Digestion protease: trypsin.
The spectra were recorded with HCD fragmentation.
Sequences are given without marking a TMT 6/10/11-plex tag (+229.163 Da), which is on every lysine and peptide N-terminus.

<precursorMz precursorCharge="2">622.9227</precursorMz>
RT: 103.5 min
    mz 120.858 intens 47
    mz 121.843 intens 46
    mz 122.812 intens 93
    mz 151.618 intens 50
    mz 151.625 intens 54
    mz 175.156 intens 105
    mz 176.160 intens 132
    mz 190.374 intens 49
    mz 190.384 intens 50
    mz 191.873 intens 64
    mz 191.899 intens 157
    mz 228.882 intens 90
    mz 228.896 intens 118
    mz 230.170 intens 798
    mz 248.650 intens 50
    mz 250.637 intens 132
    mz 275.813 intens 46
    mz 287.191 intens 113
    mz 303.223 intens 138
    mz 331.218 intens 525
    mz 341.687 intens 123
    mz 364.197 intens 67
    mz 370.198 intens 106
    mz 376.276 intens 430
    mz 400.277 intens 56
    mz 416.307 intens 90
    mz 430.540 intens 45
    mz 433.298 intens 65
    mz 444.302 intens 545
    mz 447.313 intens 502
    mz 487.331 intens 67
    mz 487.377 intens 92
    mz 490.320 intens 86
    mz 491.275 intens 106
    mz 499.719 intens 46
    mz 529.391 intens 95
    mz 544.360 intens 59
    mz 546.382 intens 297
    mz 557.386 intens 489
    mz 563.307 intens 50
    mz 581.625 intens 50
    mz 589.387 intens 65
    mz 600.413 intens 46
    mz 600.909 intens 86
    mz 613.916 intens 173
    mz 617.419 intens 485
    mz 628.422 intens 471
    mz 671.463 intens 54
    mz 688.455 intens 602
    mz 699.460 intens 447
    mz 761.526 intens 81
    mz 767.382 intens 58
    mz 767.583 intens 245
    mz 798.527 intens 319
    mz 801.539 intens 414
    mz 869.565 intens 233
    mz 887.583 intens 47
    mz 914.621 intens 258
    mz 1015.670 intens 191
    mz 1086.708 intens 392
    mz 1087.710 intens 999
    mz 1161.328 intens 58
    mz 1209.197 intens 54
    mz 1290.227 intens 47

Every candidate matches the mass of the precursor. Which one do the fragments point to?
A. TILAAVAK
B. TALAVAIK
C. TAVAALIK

A, namely TILAAVAK. Per candidate, the matched b and y ions number 14 for A, 4 for B and 4 for C.

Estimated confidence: 99%
Fragment matches:
- 376.276: y1 +K
- 447.313: y2 +A
- 546.382: y3 +V
- 617.419: y4 +A
- 688.455: y5 +A
- 801.539: y6 +L
- 914.621: y7 +I
- 331.218: b1 +T
- 444.302: b2 +I
- 557.386: b3 +L
- 628.422: b4 +A
- 699.460: b5 +A
- 798.527: b6 +V
- 869.565: b7 +A
- 303.223: a1
- 416.307: a2
- 529.391: a3
- 671.463: a5
- 613.916: precursor-H2O²⁺
- 230.170: intact tag